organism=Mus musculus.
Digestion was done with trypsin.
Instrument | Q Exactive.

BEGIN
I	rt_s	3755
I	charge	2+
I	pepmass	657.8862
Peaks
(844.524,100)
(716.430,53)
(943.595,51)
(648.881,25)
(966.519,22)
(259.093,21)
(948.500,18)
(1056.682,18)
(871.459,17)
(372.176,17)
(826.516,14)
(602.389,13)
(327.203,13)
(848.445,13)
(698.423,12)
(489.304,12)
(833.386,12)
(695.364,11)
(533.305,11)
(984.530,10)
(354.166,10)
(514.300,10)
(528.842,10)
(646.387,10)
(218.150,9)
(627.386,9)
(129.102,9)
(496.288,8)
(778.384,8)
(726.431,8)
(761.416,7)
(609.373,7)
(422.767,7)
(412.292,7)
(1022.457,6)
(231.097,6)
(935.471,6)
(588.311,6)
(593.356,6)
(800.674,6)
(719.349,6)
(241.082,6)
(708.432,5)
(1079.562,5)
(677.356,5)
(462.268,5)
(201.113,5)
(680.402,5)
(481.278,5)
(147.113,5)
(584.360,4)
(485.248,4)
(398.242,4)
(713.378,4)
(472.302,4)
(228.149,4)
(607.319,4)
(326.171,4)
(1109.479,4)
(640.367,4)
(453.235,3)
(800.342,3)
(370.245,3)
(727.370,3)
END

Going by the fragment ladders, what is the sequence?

The 2+ precursor ion, m/z 657.8862, has neutral mass 1313.758 Da.

The y ions, taken from the C-terminus, build up from water plus a proton (19.018):
y1 147.113: +128.095 = K
y2 218.150: +71.037 = A
y? 489.304: +271.154 = a gap (residues unknown)
y? 602.389: +113.085 = L/I
y? 716.430: +114.041 = N
y? 844.524: +128.094 = K
y? 943.595: +99.071 = V
y? 1056.682: +113.087 = L/I
Spacing between the final y ion and MH+: 258.08 = tentatively E + E

b ions in order from the N-terminus, measured from a proton (1.007):
b2 259.093: +258.086 = tentatively E + E
b3 372.176: +113.083 = L/I
b? 713.378: +341.202 = a gap (residues unknown)
b? 984.530: +271.152 = a gap (residues unknown)
Spacing between the final b ion and MH+ minus water: 312.22 = a gap (residues unknown)

The complement of y 489.304 lies 158.06 from b 984.530: tentatively A + S, or G + T, order unknown
The complement of y 218.150 lies 113.09 from b 984.530: L/I

Combined: [258.086]LVKNL[158.06]LAK. These steps give only the mass of each gap. I and L are not distinguished.

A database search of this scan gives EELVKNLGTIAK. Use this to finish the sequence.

258.086: EE, 258.085 by calculation
158.06: GT, 158.069 by calculation
Calculated mass 1313.755 Da; observed 1313.758 Da.

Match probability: 99%
Peak identities: 147.113 y1, 218.150 y2, 489.304 y5, 602.389 y6, 716.430 y7, 844.524 y8, 422.767 y8^2, 943.595 y9, 472.302 y9^2, 1056.682 y10, 528.842 y10^2, 259.093 b2, 372.176 b3, 713.378 b6, 984.530 b9, 129.102 y1-H2O, 698.423 y7-H2O, 826.516 y8-H2O, 584.360 y11-H2O^2, 241.082 b2-H2O, 354.166 b3-H2O, 453.235 b4-H2O, 966.519 b9-H2O, 231.097 a2, 648.881 precursor-H2O^2